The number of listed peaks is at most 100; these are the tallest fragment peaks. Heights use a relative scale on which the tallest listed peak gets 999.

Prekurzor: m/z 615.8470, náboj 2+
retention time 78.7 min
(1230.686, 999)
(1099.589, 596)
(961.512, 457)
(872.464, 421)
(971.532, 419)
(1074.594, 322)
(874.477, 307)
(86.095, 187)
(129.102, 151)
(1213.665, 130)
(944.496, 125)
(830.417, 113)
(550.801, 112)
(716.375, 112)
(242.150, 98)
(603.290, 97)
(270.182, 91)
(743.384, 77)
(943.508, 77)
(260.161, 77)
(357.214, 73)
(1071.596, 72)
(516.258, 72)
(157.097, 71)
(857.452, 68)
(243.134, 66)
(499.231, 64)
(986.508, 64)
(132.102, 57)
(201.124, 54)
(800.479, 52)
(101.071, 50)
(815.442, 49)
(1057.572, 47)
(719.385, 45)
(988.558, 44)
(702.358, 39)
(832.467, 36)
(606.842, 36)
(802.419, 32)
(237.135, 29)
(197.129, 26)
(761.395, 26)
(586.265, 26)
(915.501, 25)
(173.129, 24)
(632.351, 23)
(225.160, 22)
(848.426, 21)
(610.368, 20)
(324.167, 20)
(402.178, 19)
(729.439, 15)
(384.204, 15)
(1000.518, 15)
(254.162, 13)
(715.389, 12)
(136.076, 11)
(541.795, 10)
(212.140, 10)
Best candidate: GVISPRFDVQL
Confidence: firm, 99%
Next best: none in contention
Modified residues: none; Formula: C56H91N15O16; Precursor mass error: +2.1 ppm; Share of listed intensity explained: 78%; Bonds covered: 7 of 10; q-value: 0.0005; From protein: Small ribosomal subunit protein uS8 (RPS15A, P62244); Taxon: Homo sapiens; Measured neutral mass: 1229.679 Da
Matched peaks:
1230.69  prec
1099.59  b10
961.51  y8
872.46  b8
971.53  b9
1074.59  y9
874.48  y7
86.10  immonium L/I
129.10  a2
242.15  y2-H2O
270.18  b3
743.38  internal PRFDVQ
943.51  y8-H2O
260.16  y2
357.21  b4
1071.60  a10
516.26  internal PRFD
157.10  b2
857.45  y7-NH3
243.13  y2-NH3
132.10  y1
201.12  internal IS
101.07  immonium Q
1057.57  y9-NH3
606.84  prec-H2O 2+
173.13  internal IS-CO
610.37  b6
254.16  internal PR

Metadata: The sample originates from Homo sapiens. Enzyme: none (no digestion step). Instrument for these spectra: Orbitrap Fusion.